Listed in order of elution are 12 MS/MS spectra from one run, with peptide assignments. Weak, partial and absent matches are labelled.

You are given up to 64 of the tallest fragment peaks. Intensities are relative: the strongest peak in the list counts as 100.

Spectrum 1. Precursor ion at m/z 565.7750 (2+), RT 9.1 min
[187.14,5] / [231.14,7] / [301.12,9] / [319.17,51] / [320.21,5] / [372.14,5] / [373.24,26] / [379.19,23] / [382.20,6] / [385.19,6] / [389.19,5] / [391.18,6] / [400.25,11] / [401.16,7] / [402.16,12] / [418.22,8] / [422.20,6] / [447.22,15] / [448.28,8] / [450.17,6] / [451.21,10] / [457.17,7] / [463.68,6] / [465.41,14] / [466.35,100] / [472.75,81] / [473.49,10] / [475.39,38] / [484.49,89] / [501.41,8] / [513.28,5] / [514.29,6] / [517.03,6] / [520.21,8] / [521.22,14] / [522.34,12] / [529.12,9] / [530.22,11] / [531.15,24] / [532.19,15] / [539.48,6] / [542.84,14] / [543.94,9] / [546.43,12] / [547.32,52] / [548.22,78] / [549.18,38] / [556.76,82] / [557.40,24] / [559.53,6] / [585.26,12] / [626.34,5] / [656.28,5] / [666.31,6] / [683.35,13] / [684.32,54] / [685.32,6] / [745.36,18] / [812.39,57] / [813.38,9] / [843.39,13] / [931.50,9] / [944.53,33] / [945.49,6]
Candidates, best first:
1. SVTC(cam)HVKHY	99%
Calculated mass: 1129.5339 Da
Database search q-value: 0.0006
Residues whose order the peaks leave open: S1-V2
Identified fragments:
556.76,p-H2O++
472.75,y7++
812.39,b7+
684.32,b6+
319.17,y2+
475.39,b8++
944.53,y7+
447.22,y3+
683.35,y5+
843.39,y6+
546.43,y4+
585.26,b5+
813.38,b7+ isotope
931.50,b8-H2O+
301.12,y2-H2O+
945.49,y7+ isotope
685.32,b6+ isotope
422.20,y6++
513.28,y8-H2O++
656.28,a6+
187.14,b2+

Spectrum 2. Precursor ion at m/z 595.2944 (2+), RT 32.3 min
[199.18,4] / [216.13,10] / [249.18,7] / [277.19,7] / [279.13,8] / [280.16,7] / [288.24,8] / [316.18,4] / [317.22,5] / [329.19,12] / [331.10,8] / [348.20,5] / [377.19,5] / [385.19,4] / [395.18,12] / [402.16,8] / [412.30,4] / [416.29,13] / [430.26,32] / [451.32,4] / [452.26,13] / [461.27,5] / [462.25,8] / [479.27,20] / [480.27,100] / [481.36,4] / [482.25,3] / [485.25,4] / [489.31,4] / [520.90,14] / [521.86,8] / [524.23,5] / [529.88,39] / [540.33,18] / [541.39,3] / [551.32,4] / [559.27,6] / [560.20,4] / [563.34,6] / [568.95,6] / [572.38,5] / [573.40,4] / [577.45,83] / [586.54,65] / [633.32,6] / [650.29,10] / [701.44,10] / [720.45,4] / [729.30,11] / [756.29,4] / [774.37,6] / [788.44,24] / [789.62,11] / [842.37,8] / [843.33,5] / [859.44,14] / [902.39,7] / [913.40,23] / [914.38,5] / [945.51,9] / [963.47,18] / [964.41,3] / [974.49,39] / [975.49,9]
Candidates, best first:
1. SQDASDGLQRL	99%
Calculated mass: 1188.5735 Da
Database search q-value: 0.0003
Residues whose order the peaks leave open: S1-Q2, D6-L8
Identified fragments:
974.49,y9+
529.88,b10++
430.26,y8++
788.44,y7+
859.44,y8+
416.29,y3+
789.62,y7+ isotope
701.44,y6+
216.13,b2+
975.49,y9+ isotope
842.37,y8-NH3+
288.24,y2+
331.10,b3+
402.16,b4+
902.39,b9+
774.37,b8+
633.32,a7+
461.27,a5+
843.33,y8-NH3+ isotope
489.31,b5+
199.18,b2-NH3+
756.29,b8-H2O+
385.19,b4-NH3+

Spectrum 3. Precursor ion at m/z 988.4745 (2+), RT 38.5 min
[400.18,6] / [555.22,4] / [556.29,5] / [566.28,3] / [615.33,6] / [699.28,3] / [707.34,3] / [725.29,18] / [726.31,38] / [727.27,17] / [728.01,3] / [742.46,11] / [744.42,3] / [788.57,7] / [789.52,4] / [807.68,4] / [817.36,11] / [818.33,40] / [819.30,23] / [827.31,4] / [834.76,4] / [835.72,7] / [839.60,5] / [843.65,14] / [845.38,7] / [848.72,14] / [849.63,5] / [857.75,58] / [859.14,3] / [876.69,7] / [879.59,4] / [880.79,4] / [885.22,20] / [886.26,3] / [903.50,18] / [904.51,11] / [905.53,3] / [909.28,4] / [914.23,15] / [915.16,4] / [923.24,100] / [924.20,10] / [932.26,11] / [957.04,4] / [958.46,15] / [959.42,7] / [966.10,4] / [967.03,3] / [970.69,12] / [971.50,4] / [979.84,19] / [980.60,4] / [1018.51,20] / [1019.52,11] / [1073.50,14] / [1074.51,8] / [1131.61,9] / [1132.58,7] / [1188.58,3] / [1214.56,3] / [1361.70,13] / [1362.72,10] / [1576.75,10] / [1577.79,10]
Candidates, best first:
1. SKTRVSEDN(deam)ITESQHML	99%
Calculated mass: 1974.9317 Da
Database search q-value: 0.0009
Residues whose order the peaks leave open: S1-E7, S13-Q14
Identified fragments:
923.24,b16++
857.75,b15++
726.31,y6-H2O+
1018.51,b9+
903.50,b8+
727.27,y6-H2O+ isotope
958.46,y8+
1073.50,y9+
1361.70,b12+
904.51,b8+ isotope
1019.52,b9+ isotope
1577.79,b14+ isotope
1362.72,b12+ isotope
1576.75,b14+
1131.61,b10+
1074.51,y9+ isotope
845.38,y7+
959.42,y8+ isotope
788.57,b7+
1132.58,b10+ isotope
615.33,y5+
400.18,y3+
827.31,y7-H2O+
555.22,b5-NH3+
1188.58,y10+
1214.56,b11-H2O+
744.42,y6+

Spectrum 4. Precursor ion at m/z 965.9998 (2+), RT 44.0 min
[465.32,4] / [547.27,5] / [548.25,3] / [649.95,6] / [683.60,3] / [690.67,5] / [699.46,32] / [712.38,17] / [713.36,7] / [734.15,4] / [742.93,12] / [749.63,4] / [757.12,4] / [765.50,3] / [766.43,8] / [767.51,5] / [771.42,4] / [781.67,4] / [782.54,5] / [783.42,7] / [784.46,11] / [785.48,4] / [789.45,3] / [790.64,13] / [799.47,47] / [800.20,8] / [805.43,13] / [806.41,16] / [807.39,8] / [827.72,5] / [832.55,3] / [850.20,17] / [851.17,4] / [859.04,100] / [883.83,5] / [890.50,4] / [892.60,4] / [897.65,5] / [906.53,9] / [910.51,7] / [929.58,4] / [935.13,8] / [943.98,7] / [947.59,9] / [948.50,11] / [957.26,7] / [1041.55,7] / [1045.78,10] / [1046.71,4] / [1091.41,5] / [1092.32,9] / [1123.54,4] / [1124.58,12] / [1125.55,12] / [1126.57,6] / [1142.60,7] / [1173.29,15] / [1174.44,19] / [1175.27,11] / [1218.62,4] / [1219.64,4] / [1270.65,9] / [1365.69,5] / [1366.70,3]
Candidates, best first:
1. TLPPSREEMTKNQVSLT	99%
Calculated mass: 1929.9830 Da
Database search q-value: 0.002
Residues whose order the peaks leave open: T1-L2, P3-E8, Q13-V14, S15-T17
Identified fragments:
859.04,y15++
850.20,b15++ or y15-H2O++
806.41,b14++
1125.55,b10-NH3+
1124.58,b10-H2O+
1270.65,b11+
906.53,b16++ or y16-H2O++
910.51,b8+
1142.60,b10+
1041.55,b9+
1126.57,b10-NH3+ isotope
547.27,y5+
771.42,y7-H2O+
890.50,y8+
789.45,y7+

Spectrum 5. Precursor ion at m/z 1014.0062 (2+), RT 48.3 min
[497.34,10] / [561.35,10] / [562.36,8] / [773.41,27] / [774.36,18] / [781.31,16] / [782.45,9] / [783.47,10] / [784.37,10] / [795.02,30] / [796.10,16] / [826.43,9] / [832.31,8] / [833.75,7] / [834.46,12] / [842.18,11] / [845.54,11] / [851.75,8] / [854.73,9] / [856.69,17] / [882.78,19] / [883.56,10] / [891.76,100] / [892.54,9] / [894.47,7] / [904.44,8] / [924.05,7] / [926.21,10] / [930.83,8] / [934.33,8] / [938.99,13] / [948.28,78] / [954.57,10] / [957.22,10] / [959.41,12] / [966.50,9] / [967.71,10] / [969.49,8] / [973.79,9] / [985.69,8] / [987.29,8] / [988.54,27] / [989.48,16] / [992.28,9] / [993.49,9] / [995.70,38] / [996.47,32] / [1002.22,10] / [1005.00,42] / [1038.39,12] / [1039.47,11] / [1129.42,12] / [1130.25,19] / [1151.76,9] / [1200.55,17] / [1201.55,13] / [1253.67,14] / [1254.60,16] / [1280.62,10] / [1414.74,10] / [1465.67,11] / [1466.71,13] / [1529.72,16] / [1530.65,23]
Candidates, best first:
1. RAVPHPDSQPDTIDHDLL selected as M+1	99%
Calculated mass: 2024.9916 Da
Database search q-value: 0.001
Residues whose order the peaks leave open: R1-H5, P6-D7, S8-Q9, P10-D11, T12-I13, H15-D16
Identified fragments:
891.76,b16++
948.28,b17++
773.41,b7+
988.54,b9+
1200.55,b11+
989.48,b9+ isotope
1529.72,b14+
1253.67,y11+
1201.55,b11+ isotope
1038.39,y9+
1465.67,y13+
561.35,b5+
1414.74,b13+
497.34,y4+
826.43,y7+

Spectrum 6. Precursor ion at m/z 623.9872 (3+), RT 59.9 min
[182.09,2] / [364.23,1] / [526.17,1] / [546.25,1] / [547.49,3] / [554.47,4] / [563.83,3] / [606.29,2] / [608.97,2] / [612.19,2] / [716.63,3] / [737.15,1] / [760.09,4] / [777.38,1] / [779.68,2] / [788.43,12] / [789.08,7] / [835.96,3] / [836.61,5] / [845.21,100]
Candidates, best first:
1. TN(deam)GVRTFPSVRQSSGLY	80%
Identified fragments:
845.21,b16++
788.43,b15++
760.09,b14++
716.63,b13++
835.96,b16-H2O++
563.83,b16+++
547.49,y10++
182.09,y1+
777.38,b7+

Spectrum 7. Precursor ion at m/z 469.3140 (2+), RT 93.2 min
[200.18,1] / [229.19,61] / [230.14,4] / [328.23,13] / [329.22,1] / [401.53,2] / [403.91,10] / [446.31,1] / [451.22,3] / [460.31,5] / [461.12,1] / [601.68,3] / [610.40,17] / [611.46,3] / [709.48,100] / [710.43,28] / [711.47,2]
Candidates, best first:
1. NIRIIVPL	99%
Calculated mass: 936.6120 Da
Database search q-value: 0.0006
Residues whose order the peaks leave open: N1-I5
Identified fragments:
709.48,b6+
229.19,y2+
610.40,b5+
328.23,y3+
403.91,b7++
460.31,p-H2O++
611.46,b5+ isotope
200.18,a2+

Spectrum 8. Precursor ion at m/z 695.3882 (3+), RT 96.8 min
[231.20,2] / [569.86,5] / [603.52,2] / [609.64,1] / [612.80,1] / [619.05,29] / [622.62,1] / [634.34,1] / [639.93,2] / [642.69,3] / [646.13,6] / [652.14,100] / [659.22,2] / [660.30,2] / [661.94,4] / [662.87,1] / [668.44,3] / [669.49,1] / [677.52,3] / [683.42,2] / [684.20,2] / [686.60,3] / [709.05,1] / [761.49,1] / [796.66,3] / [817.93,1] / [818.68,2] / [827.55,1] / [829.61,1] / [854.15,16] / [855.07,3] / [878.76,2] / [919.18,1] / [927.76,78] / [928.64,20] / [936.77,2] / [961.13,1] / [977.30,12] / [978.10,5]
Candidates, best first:
1. RAVEVLPKAGALNSNDAFVL	90%
Calculated mass: 2083.1426 Da
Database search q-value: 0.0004
Residues whose order the peaks leave open: R1-L6, P7-D16
Identified fragments:
927.76,b18++
619.05,b18+++
854.15,b17++
977.30,b19++
569.86,b17+++
668.44,b6+
818.68,b16++
231.20,y2+
669.49,b6+ isotope

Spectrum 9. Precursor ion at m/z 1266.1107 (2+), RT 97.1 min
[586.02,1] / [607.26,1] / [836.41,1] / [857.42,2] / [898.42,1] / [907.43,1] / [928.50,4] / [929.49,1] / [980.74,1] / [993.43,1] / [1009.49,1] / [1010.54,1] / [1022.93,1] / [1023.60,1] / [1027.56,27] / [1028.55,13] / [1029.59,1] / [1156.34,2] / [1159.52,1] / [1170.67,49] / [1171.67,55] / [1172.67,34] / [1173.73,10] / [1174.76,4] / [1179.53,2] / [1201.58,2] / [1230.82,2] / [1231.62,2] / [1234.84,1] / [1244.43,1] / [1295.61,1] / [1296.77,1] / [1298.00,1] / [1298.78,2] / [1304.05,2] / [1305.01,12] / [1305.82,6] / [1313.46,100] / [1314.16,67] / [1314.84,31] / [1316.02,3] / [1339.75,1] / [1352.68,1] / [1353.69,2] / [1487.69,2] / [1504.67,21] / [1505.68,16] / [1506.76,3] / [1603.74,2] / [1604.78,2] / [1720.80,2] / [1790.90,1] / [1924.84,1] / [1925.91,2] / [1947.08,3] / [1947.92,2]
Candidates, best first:
1. IGEKGTEAAAVPEVELSDQPENTF	90%
Calculated mass: 2530.2075 Da
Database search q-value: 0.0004
Residues whose order the peaks leave open: I1-A10, P12-F24
Identified fragments:
1027.56,b11+
1504.67,y13+
1505.68,y13+ isotope
1028.55,b11+ isotope
928.50,b10+
1603.74,y14+
1604.78,y14+ isotope
1487.69,y13-NH3+
929.49,b10+ isotope

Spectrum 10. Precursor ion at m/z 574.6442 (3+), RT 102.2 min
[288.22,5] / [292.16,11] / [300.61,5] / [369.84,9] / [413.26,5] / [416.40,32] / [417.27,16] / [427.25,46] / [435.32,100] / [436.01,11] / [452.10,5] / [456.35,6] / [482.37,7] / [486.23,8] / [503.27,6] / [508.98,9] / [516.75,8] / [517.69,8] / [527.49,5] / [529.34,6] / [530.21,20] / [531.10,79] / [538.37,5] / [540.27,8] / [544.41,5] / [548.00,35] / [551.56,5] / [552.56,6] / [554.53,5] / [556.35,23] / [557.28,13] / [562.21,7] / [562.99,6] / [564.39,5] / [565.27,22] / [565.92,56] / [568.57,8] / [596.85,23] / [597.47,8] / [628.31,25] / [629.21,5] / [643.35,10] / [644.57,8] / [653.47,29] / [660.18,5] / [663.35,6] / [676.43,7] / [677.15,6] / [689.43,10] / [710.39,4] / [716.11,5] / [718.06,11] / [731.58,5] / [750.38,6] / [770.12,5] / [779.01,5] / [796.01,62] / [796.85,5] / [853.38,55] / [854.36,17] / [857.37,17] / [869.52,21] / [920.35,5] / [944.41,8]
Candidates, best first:
1. N(deam)GERAVPGAPELLERL	95%
Calculated mass: 1720.9108 Da
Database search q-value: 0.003
Residues whose order the peaks leave open: N1-A5, P7-A9, P10-E11
Identified fragments:
435.32,y7++
531.10,b15+++ or b11-H2O++
796.01,b15++
853.38,b9+
427.25,b9++
548.00,y10++
653.47,b13++
628.31,b6+
596.85,b12++
869.52,y7+
530.21,y4+
854.36,b9+ isotope
417.27,y3+
718.06,b14++
643.35,y5+
540.27,b11++
529.34,b5+
288.22,y2+
629.21,b6+ isotope

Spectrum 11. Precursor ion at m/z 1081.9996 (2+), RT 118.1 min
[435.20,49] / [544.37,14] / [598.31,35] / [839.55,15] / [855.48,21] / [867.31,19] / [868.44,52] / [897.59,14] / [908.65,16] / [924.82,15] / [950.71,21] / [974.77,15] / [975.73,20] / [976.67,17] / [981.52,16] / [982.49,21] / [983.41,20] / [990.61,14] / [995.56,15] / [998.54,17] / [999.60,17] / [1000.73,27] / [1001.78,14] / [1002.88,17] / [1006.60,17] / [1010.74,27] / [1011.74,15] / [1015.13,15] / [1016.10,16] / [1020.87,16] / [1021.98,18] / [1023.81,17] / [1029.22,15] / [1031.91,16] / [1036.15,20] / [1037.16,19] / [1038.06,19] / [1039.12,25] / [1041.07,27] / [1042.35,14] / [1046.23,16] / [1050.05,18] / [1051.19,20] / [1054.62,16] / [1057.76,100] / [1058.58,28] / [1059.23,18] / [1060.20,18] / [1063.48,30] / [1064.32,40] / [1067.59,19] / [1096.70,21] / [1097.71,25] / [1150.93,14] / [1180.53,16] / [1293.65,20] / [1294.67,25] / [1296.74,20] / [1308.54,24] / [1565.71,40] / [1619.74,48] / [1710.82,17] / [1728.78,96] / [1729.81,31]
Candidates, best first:
1. NDGIGSPPEAELQGSLYPTSM	90%
Calculated mass: 2161.9838 Da
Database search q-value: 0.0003
Residues whose order the peaks leave open: N1-S6, P7-E9, A10-E11, G14-L16, P18-M21
Identified fragments:
1728.78,b17+
435.20,y4+
1619.74,y15+
1565.71,b16+
598.31,y5+
1729.81,b17+ isotope
1308.54,b13+
855.48,y8+
1296.74,y12+
983.41,y9+
867.31,b9+
1067.59,b11+
1710.82,b17-H2O+
1180.53,b12+
544.37,b6+

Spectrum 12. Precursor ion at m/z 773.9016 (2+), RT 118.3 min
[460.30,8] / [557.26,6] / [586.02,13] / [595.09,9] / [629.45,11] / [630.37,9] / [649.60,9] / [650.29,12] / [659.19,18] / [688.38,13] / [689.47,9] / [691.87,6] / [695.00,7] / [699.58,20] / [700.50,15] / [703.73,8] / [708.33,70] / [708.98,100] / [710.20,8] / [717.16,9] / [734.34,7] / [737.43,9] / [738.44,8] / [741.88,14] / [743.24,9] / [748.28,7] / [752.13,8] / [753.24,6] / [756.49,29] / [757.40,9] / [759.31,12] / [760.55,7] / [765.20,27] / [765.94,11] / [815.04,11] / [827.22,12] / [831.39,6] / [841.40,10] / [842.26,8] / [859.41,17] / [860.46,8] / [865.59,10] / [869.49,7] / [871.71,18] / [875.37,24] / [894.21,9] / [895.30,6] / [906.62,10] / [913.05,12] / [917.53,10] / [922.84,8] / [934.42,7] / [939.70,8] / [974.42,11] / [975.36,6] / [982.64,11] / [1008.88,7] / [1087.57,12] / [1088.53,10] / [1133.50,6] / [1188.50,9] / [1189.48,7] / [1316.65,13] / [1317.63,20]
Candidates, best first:
1. QATISESAAN(deam)LTQVL	98%
Calculated mass: 1545.7886 Da
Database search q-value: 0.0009
Residues whose order the peaks leave open: Q1-I4, S5-E6, S7-A8, V14-L15
Identified fragments:
859.41,b9+
688.38,y6+
1316.65,b13+
759.31,y7+
1087.57,b11+
974.42,b10+
841.40,b9-H2O+
917.53,y9+
1088.53,b11+ isotope
1188.50,b12+
460.30,y4+
860.46,b9+ isotope
1189.48,b12+ isotope
1133.50,y11+
975.36,b10+ isotope
831.39,a9+

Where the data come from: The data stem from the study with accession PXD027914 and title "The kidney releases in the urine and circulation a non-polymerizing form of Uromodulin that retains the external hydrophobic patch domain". The sample comes from Homo sapiens. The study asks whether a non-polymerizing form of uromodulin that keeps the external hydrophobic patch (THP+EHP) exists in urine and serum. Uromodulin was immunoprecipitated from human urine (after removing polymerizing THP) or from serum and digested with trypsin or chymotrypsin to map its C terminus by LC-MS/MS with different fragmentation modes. The sample: method: Orbitrap Fusion Lumos, chymotrypsin digest, CID. Enzyme: chymotrypsin. Fragmentation = CID. Fragment masses are of low resolution, good to about 0.5 m/z.